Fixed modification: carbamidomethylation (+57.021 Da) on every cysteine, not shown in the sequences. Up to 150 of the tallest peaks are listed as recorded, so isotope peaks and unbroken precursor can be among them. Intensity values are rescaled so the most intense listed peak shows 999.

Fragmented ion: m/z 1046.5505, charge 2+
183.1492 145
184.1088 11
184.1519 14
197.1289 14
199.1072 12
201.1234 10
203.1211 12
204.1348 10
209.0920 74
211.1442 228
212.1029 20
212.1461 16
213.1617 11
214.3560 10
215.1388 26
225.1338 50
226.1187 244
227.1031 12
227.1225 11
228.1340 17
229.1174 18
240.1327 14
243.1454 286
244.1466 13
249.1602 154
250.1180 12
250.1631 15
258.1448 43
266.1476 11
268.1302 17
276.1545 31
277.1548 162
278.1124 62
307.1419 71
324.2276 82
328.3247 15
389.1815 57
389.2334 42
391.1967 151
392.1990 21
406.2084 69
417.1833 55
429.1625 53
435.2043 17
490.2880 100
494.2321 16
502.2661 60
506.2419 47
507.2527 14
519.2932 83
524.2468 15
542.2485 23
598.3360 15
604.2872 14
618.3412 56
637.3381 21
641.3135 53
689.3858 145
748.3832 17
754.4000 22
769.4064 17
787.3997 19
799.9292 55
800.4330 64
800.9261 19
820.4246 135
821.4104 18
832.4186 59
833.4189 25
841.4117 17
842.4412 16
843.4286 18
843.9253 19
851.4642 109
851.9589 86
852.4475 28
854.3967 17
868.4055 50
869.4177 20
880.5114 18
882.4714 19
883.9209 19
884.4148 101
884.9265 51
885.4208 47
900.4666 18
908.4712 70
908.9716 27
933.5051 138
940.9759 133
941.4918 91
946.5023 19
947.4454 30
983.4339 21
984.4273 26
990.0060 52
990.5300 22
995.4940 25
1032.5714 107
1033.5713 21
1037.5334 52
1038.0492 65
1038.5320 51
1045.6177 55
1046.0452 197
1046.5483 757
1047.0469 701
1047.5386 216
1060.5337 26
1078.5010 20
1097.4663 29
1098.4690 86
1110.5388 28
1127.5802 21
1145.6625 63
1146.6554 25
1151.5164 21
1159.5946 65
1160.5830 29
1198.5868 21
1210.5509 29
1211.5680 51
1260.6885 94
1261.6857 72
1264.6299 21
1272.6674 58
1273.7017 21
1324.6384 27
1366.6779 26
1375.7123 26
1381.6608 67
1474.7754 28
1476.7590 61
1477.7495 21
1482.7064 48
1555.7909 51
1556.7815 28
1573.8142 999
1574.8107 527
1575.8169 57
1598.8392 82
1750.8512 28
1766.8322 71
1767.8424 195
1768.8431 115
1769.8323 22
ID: IYNKPTDDIVLMAQTLEK
Match confidence: very strong, 99%
Competing matches: none found
Elemental formula: C93H154N22O30S | Monoisotopic mass: 2091.0922 Da | Precursor error: -2.7 ppm | Share of listed intensity explained: 62% | Source protein: Bromodomain-containing protein 2 (BRD2, P25440) | Taxon: Homo sapiens | Measured neutral mass: 2091.086 Da | Order taken from the database: E17-K18
Identified fragments:
1573.81 → y14
1046.55 → parent^2
1047.05 → parent^2 iso1
1574.81 → y14 iso1
243.15 → internal NK
277.15 → b2
249.16 → a2
391.20 → b3
689.39 → y6
933.51 → y8
820.42 → y7
851.46 → y15^2
1032.57 → y9
490.29 → y4
1260.69 → y11
851.96 → y15^2 iso1
519.29 → b4
1261.69 → y11 iso1
908.47 → y16^2
406.21 → internal YNK
1159.59 → b10
1038.05 → parent-NH3^2
1145.66 → y10
278.11 → internal YN
1476.76 → y13
502.27 → b4-NH3
832.42 → b7
1272.67 → b11
1575.82 → y14 iso2
618.34 → y5
641.31 → internal PTDDIV
429.16 → internal PTDD
1037.53 → parent-H2O^2
990.01 → y17^2
1555.79 → y14-H2O
258.14 → y2-H2O
389.23 → y3
276.15 → y2
947.45 → b8
1474.78 → b13
1556.78 → y14-H2O iso1
852.45 → b15^2
908.97 → y16^2 iso1
1375.71 → y12
215.14 → internal TL
1060.53 → b9
833.42 → b7 iso1
542.25 → internal PTDDI
392.20 → b3 iso1
1033.57 → y9 iso1
787.40 → y14^2
843.93 → b15-H2O^2 iso1
843.43 → b15-H2O^2
900.47 → b16-NH3^2
229.12 → internal DI
842.44 → y15-H2O^2
250.16 → a2 iso1
598.34 → b5-H2O
197.13 → internal TL-H2O
244.15 → internal NK iso1
199.11 → internal PT
250.12 → internal YN-CO
213.16 → internal IV
201.12 → internal DI-CO
Likely co-fragmented peptide: PLLPSTTGLLNDNTFAQCK (2+), giving b2 211.14, y2 307.14, b3 324.23, y3 435.20, y4 506.24, b9 880.51, y9 1097.47, y10 1210.55, y16 1766.83

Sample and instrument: The sample under study is from Homo sapiens. Sample details: run type: fraction series; material: cell lysate tryptic digest; method: 2D SCX-RP UHPLC-MS/MS, long gradients; fraction: SCX 50 mM salt step. The method of fragmentation was HCD.